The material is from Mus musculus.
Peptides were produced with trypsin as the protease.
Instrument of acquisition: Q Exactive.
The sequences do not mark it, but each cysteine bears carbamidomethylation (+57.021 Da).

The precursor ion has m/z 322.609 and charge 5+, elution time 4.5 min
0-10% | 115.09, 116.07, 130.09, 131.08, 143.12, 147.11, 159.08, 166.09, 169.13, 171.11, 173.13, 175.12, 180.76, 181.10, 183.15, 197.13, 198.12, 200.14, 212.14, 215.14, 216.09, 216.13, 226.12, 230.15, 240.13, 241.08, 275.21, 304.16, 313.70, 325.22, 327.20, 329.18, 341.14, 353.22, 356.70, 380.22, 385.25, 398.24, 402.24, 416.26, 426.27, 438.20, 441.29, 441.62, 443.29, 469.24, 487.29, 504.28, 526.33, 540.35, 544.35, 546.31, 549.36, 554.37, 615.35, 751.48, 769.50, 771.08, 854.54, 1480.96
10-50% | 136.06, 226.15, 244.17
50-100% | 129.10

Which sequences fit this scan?
  ASKPKVTKPKTAKPK (firm)

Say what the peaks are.
129.10 -> y1-H2O; 130.09 -> y1-NH3; 131.08 -> a2; 147.11 -> y1; 159.08 -> b2; 226.15 -> y2-H2O; 244.17 -> y2; 325.22 -> int PKV; 327.20 -> int TKP; 385.25 -> y7^2+; 398.24 -> int PKTA; 426.27 -> y4-NH3; 441.62 -> y12^3+; 443.29 -> y4; 526.33 -> y5-H2O; 540.35 -> y10-H2O^2+; 544.35 -> y5; 549.36 -> y10^2+; 554.37 -> int PKVTK; 751.48 -> y7-H2O; 769.50 -> y7

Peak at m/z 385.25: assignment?
Assignment for m/z 385.25: y7^2+, i.e. the last 7 residues (PKTAKPK), charge 2+.